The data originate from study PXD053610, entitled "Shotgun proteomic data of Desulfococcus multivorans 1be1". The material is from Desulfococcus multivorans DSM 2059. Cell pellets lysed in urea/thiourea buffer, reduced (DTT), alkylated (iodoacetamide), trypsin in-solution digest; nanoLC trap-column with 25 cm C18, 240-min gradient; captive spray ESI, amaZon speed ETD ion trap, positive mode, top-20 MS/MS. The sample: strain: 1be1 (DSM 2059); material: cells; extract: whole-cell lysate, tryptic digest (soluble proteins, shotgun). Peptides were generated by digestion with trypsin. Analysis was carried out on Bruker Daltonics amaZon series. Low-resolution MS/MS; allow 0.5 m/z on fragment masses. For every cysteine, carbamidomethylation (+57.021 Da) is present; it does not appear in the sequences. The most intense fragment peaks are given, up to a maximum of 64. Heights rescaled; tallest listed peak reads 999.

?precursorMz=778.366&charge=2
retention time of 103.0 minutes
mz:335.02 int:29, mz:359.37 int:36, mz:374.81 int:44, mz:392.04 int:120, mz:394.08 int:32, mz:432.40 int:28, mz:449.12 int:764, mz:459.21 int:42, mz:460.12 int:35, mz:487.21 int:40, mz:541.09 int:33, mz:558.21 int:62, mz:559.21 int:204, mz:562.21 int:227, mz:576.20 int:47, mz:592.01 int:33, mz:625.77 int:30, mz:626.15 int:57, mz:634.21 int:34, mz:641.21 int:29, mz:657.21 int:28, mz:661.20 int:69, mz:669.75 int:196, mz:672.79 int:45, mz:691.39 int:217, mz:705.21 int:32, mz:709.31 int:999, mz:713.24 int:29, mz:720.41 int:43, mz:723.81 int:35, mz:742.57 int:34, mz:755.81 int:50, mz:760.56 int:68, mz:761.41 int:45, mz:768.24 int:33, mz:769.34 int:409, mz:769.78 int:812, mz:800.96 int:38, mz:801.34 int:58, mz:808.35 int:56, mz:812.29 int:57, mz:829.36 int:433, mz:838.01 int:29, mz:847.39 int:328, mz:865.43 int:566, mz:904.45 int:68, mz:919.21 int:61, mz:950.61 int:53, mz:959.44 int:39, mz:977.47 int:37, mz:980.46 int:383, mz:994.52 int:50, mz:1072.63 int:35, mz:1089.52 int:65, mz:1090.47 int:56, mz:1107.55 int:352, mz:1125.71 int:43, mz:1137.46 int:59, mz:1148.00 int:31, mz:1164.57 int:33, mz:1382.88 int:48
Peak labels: 335.02 (y2 +CR) | 392.04 (y3 +G) | 449.12 (y4 +G) | 562.21 (y5 +I) | 709.31 (y6 +F) | 808.35 (y7 +V) | 865.43 (y8 +G) | 980.46 (y9 +D) | 625.77 (y12 2+ +NGV) | 669.75 (y13 2+ +S) | 576.20 (b6) | 847.39 (b9 +DGV) | 994.52 (b10 +F) | 1107.55 (b11 +I) | 1164.57 (b12 +G) | 459.21 (b5-H2O) | 558.21 (b6-H2O) | 559.21 (b6-NH3) | 829.36 (b9-H2O) | 977.47 (b10-NH3) | 1089.52 (b11-H2O) | 691.39 (b7 or y6-H2O) | 769.78 (precursor-H2O 2+)
Peptide candidates:
#1 AFSNGVDGVFIGGCR (prob. 99%)
Formula: C67H102N20O21S; Share of listed intensity explained: 75%; Bonds covered: 10 of 14; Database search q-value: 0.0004; Protein match: Methyl-viologen-reducing hydrogenase delta subunit (dsmv_2377, S7TTW8); Position in protein: 14-28; Protein's organism: Desulfococcus multivorans; Neutral mass: 1554.717 Da